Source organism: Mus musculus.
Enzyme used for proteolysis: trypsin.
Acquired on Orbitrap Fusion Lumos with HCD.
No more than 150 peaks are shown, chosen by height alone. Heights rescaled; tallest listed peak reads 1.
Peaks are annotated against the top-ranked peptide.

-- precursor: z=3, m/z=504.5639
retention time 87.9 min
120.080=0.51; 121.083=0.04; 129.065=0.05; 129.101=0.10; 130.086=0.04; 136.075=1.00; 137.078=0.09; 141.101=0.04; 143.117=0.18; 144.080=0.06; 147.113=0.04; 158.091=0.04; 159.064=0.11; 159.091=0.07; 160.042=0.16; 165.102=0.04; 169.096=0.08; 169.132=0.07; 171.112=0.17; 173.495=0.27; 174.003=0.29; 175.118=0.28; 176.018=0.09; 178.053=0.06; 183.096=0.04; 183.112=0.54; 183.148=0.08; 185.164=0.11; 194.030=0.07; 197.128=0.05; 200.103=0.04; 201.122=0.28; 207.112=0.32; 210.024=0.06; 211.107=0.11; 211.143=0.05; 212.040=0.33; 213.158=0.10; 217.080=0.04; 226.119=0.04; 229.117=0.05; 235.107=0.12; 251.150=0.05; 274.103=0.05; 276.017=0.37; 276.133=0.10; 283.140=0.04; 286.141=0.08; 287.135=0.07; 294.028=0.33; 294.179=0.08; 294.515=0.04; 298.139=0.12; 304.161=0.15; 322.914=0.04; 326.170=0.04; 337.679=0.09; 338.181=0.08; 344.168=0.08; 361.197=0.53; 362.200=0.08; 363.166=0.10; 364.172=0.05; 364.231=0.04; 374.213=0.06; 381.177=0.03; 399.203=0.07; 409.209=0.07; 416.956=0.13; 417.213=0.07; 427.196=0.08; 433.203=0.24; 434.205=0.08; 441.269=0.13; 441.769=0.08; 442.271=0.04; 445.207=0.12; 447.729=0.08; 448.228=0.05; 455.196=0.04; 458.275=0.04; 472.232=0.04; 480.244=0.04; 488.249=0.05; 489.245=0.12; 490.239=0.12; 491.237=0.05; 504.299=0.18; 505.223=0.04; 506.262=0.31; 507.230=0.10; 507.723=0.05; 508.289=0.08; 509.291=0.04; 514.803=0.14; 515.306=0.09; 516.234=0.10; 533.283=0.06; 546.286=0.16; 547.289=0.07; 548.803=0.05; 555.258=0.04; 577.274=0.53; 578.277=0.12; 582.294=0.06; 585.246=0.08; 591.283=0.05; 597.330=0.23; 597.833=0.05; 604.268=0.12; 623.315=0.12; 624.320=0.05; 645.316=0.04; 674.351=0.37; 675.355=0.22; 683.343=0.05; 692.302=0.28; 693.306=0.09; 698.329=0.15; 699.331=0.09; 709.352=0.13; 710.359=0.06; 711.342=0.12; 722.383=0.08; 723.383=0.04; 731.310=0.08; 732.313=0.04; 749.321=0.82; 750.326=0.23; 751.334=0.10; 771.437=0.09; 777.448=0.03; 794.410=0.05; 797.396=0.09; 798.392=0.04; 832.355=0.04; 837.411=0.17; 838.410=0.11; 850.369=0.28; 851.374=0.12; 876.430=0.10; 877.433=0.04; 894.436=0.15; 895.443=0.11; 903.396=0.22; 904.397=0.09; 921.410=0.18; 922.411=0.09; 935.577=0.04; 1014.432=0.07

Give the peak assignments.
120.080	immonium F
121.083	immonium F 13C
158.091	y1-NH3
159.091	immonium W
175.118	y1
201.122	a2
211.107	b2-H2O
229.117	b2
274.103	internal-TGD
298.139	b3-H2O
344.168	y2-NH3
361.197	y2
362.200	y2 13C
363.166	internal-SFQ
364.172	internal-SFQ 13C
434.205	internal-SFQA
445.207	b4-H2O
472.232	y3-H2O
490.239	y3
516.234	y9-H2O^2
577.274	y4
578.277	y4 13C
591.283	b5
692.302	y5
693.306	y5 13C
731.310	y6-H2O
732.313	y6-H2O 13C
749.321	y6
750.326	y6 13C
751.334	y6 13C2
832.355	y7-H2O
850.369	y7
851.374	y7 13C
903.396	y8-H2O
904.397	y8-H2O 13C
921.410	y8
922.411	y8 13C

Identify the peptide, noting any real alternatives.
EVSFQATGDSEWR
Posterior probability: 0.99

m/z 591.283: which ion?
m/z 591.283 is identified as b5, representing the first 5 residues (EVSFQ), charge 1+.

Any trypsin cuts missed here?
Zero.